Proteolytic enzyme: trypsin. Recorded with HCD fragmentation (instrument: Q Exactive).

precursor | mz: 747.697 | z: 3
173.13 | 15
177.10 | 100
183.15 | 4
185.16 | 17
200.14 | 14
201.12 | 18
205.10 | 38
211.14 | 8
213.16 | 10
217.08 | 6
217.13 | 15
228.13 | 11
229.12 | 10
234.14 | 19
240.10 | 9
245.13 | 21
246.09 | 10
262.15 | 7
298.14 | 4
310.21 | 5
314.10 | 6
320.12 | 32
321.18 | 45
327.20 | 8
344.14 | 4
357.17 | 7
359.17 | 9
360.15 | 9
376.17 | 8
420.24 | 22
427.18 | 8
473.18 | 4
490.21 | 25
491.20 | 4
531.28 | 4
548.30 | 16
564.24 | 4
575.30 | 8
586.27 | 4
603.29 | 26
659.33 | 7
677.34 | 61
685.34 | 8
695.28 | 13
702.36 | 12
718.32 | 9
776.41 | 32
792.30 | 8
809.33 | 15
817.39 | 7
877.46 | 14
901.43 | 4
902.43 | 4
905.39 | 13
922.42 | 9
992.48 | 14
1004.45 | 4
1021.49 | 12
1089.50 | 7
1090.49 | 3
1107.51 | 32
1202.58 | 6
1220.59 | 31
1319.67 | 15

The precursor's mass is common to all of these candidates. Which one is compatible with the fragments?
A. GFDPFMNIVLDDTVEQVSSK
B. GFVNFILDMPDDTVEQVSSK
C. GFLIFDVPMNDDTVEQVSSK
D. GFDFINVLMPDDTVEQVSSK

A. b and y ions matched to peaks: 17 for A, 10 for B, 10 for C and 11 for D.

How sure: confident
Peak labels: 173.13 internal-TV-CO, 177.10 a2, 185.16 internal-IV-CO, 200.14 internal-NI-CO, 201.12 internal-TV, 205.10 b2, 213.16 internal-IV, 217.08 internal-DT, 217.13 internal-PF-CO, 228.13 internal-NI, 229.12 internal-LD, 234.14 y2, 245.13 internal-PF, 246.09 internal-MN, 320.12 b3, 321.18 y3, 327.20 internal-NIV, 344.14 internal-LDD, 357.17 internal-VEQ, 359.17 internal-MNI, 360.15 internal-FDP, 376.17 internal-PFM, 420.24 y4, 490.21 internal-PFMN, 531.28 y5-NH3, 548.30 y5, 564.24 b5, 603.29 internal-PFMNI, 659.33 y6-H2O, 677.34 y6, 695.28 b6, 702.36 internal-PFMNIV, 776.41 y7, 792.30 b7-NH3, 809.33 b7, 877.46 y8, 905.39 b8-NH3, 922.42 b8, 992.48 y9, 1004.45 b9-NH3, 1089.50 y10-H2O, 1090.49 y10-NH3, 1107.51 y10, 1202.58 y11-H2O, 1220.59 y11, 1319.67 y12